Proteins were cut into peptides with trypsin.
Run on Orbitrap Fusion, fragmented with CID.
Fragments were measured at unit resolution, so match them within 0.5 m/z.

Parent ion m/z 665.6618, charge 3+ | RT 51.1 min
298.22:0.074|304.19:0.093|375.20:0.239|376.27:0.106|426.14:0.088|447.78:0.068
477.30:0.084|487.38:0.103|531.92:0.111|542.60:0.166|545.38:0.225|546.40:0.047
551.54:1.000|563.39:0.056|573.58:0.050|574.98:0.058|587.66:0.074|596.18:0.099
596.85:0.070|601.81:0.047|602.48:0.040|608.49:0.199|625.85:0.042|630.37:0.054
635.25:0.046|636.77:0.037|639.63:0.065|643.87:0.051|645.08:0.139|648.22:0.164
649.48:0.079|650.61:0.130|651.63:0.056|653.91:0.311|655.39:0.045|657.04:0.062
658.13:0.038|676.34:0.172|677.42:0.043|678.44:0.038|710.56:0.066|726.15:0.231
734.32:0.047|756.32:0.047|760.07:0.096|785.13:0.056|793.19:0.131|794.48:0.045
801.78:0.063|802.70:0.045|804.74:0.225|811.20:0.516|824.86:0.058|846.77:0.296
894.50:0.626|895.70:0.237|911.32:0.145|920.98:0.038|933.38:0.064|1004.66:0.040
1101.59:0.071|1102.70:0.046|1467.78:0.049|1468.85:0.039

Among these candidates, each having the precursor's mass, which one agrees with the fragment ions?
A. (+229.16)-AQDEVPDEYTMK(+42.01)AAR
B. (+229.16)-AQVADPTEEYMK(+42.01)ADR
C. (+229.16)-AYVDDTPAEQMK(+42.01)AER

Best fit: C

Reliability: 99%
Fragment annotation: y2 304.19, y3 375.20, b7-H2O 2+ 487.38, b8 2+ 531.92, y4 545.38, y4 isotope 546.40, y9 2+ 551.54, b3 563.39, b9 2+ 596.18, y10 2+ 601.81, y5 676.34, y5 isotope 677.42, b4 678.44, b11 2+ 726.15, b12 2+ 811.20, b13 2+ 846.77, b6 894.50, b6 isotope 895.70, b14 2+ 911.32, y7 933.38, y9 1101.59, y9 isotope 1102.70